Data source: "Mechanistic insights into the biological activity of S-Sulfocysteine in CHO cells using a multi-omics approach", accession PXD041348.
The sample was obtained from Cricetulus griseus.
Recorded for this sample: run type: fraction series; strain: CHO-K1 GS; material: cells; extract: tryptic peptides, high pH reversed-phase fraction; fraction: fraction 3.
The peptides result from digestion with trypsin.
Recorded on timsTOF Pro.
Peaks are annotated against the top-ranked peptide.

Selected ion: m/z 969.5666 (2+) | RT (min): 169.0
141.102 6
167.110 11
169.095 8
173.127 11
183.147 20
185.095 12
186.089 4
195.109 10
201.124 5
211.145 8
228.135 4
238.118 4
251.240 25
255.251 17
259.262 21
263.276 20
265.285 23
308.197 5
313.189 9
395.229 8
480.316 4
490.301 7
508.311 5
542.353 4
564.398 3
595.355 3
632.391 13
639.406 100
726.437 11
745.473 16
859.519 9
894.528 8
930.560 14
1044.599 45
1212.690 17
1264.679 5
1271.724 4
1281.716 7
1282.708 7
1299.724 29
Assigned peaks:
y(5)	542.353
y(6) +P	639.406
y(7) +S	726.437
y(9) +PA	894.528
b(3) +[+304.2071]-DIV	632.391
b(4) +I	745.473
b(5) +N	859.519
b(6) +A	930.560
b(7) +N	1044.599
b(9) +PA	1212.690
b(10) +S	1299.724
b(10)-H2O	1281.716
a(10)	1271.724
internal PA-CO	141.102
internal PA	169.095
internal IS-CO	173.127
internal PI-CO	183.147
internal NA	186.089
internal IS	201.124
internal PI	211.145
internal IN	228.135
internal PPI	308.197
internal SPPI	395.229
internal PPISL	508.311
Top hit: [+304.2071]-DIVINANPASPPISLL
Confidence in the match: very high
Alternatives: none
Mods: a TMTpro tag on the N-terminus
Molecular formula: C82[13C]7H149N19[15N]2O26
Error: +1.5 ppm
Intensity explained: 67%
Bond coverage: 8 of 15
Protein match: Aminoacyl tRNA synthase complex-interacting multifunctional protein 2 (AIMP2, Q9WVM7)
Protein positions: 121-136
Species: Cricetulus griseus
Specificity: one end was not made by the enzyme
Order not fixed by the main ion series: D1-V3, P8-A9, P12-L16